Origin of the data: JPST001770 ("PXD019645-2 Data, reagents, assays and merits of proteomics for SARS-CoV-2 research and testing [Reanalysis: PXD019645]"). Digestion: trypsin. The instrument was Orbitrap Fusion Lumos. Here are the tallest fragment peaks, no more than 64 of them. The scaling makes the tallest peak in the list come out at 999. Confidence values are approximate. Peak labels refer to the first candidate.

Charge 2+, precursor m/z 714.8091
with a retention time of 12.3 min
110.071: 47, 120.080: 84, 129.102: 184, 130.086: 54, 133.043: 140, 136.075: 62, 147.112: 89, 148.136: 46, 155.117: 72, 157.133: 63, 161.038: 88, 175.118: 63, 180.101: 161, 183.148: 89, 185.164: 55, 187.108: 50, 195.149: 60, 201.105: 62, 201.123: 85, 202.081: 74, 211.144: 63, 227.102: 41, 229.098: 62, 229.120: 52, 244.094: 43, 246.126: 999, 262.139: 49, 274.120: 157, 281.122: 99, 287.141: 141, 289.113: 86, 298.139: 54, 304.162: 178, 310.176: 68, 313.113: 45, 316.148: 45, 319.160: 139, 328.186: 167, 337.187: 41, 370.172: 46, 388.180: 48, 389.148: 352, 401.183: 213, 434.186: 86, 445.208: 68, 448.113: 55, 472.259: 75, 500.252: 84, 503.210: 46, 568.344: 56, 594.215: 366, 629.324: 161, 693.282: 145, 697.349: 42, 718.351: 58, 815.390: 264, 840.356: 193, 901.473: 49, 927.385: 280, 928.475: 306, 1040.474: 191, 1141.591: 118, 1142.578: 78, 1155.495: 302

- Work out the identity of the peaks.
  immonium F	120.080
y1-H2O	129.102
y1-NH3	130.086
a1	133.043
y1	147.112
int. LS	201.123
int. ID	229.120
a2	246.126
y2	262.139
b2	274.120
int. DLS-H2O	298.139
int. DLS	316.148
y3	319.160
b3	389.148
y4	434.186
int. C(cam)DGD	448.113
y5	594.215
y6	693.282
y7	840.356
y8	927.385
y9	1040.474
y10	1155.495

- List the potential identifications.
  {"C(cam)IDLSFVC(cam)DGDK": "99%"}

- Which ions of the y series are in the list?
  y1, y2, y3, y4, y5, y6, y7, y8, y9 and y10.

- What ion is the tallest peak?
  Identity of m/z 246.126: a2 - the first 2 residues (CI), charge 1+, minus CO.

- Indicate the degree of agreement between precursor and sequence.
  Error in ppm: -1.7 (calculated m/z 714.8103).

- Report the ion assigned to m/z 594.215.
  m/z 594.215 is due to y5, that is, the last 5 residues (CDGDK), charge 1+.